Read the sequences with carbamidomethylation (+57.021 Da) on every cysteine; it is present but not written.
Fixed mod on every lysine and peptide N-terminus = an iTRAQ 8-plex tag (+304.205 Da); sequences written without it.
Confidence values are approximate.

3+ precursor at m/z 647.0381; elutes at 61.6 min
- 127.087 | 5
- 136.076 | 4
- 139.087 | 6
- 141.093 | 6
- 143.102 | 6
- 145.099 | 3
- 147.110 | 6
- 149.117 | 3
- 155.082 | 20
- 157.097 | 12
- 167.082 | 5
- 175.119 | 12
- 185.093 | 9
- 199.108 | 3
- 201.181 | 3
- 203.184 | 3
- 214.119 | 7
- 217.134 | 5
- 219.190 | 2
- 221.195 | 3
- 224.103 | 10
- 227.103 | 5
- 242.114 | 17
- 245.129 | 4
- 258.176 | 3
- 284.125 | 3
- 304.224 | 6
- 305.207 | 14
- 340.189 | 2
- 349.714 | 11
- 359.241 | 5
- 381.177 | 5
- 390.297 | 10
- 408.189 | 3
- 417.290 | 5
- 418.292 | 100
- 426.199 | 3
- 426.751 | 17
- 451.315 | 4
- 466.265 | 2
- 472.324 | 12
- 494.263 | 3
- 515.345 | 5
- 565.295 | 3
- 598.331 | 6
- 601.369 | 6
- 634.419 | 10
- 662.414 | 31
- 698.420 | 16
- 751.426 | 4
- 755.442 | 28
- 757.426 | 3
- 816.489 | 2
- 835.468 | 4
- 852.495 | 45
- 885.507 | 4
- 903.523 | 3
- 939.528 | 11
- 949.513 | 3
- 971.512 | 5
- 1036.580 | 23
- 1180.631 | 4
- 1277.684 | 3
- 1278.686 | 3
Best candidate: LPFPGSPSPGPELALR - confident, 99%
Modifications: only the fixed ones | Theoretical neutral mass: 1938.0882 Da | Explained intensity: 63% | Backbone bonds with an ion: 13 of 15 | Neutral mass: 1938.092 Da | Order not shown by the fragments: L1-P2, A14-L15
Labelled peaks:
ion	m/z
internal PG-CO	127.087
internal PG	155.082
internal SP-CO	157.097
internal SP-H2O	167.082
y1	175.119
internal SP	185.093
internal PE-CO	199.108
internal PF-CO	217.134
internal PGS-H2O	224.103
internal PE	227.103
internal PGS	242.114
internal PF	245.129
internal GPE	284.125
internal PEL	340.189
y6^2	349.714
y3	359.241
internal PGPE	381.177
internal PGSPS	426.199
y8^2	426.751
y4	472.324
internal PGPEL	494.263
b2	515.345
internal PGPELA	565.295
y5	601.369
a3	634.419
b3	662.414
y6	698.420
y7	755.442
b5	816.489
y8-NH3	835.468
y8	852.495
b6-H2O	885.507
b6	903.523
y9	939.528
y10	1036.580
y12	1180.631
y13	1277.684
y13 isotope	1278.686

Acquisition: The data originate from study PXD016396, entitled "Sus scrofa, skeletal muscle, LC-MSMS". Biological source: Sus scrofa domesticus. The sample: run type: fraction series; strain: Duroc x Landrace x Large White crossbred; material: longissimus dorsi skeletal muscle; multiplexed diets: control (1.31% lysine), lysine deficiency (0.83% lysine), lysine rescue, pooled reference; fraction: 10. Enzyme used for proteolysis: trypsin. MS instrument: Orbitrap Fusion | fragmentation: HCD.